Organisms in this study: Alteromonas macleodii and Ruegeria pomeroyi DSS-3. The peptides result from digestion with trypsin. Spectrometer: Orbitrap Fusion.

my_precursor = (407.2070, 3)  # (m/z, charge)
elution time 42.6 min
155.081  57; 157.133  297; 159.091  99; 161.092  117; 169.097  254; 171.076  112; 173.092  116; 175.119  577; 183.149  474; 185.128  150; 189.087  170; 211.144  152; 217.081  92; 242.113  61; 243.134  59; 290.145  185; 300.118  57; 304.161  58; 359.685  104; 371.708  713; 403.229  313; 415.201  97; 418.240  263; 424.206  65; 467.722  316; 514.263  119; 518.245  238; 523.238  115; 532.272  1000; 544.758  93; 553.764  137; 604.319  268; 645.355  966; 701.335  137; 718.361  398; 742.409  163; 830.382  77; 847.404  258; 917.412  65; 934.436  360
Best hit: IATSENWKDR [very high, 99%]
Formula: C52H82N16O18; Backbone bonds with an ion: 9 of 9; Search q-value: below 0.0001
Fragment assignments: internal AT-H2O = 155.08 | a2 = 157.13 | immonium W = 159.09 | internal TS-CO = 161.09 | internal TS-H2O = 171.08 | internal AT = 173.09 | y1 = 175.12 | b2 = 185.13 | internal TS = 189.09 | internal SE = 217.08 | y2 = 290.15 | y5++ = 359.69 | y6-H2O++ = 415.20 | y3 = 418.24 | y6++ = 424.21 | y7++ = 467.72 | y8++ = 518.25 | y9-H2O++ = 544.76 | y9++ = 553.76 | y4 = 604.32 | y5-NH3 = 701.34 | y5 = 718.36 | y6-NH3 = 830.38 | y6 = 847.40 | y7-NH3 = 917.41 | y7 = 934.44